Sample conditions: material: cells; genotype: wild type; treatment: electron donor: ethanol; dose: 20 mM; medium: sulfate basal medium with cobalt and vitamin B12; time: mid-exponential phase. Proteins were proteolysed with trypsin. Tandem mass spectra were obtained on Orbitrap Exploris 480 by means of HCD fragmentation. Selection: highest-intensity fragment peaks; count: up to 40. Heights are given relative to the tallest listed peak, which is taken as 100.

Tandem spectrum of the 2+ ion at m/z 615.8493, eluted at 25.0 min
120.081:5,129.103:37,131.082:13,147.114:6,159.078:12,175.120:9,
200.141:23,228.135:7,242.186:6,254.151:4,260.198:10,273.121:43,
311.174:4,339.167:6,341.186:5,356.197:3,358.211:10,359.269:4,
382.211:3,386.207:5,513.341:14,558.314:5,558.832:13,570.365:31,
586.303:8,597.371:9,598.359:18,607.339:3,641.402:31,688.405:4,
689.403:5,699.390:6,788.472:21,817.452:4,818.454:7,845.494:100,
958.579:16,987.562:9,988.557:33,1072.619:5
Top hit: SANIGFAGPGVIK 99%
Elemental formula: C56H91N15O16
Monoisotopic mass: 1229.6768 Da
Error: +5.9 ppm
Matched intensity: 74%
Protein: Acetyl-coenzyme A carboxylase carboxyl transferase subunits beta/alpha (C3Y92_14705, A0A4P6HMF1)
Residues: 685-697
Measured neutral mass: 1229.684 Da
Order not fixed by the main ion series: S1-A2, P9-G10
Peaks accounted for: y1 at 147.114, y2 at 260.198, y3 at 359.269, y5 at 513.341, y6 at 570.365, y7 at 641.402, y8 at 788.472, y9 at 845.494, y10 at 958.579, y11 at 1072.619, b2 at 159.078, b3 at 273.121, b4 at 386.207, y1-H2O at 129.103, y2-H2O at 242.186, a2 at 131.082, a4 at 358.211, precursor-NH3^2 at 607.339, internal NI-CO at 200.141, internal NI at 228.135, internal PGV at 254.151, internal GPGV at 311.174, internal ANIG at 356.197, F immonium at 120.081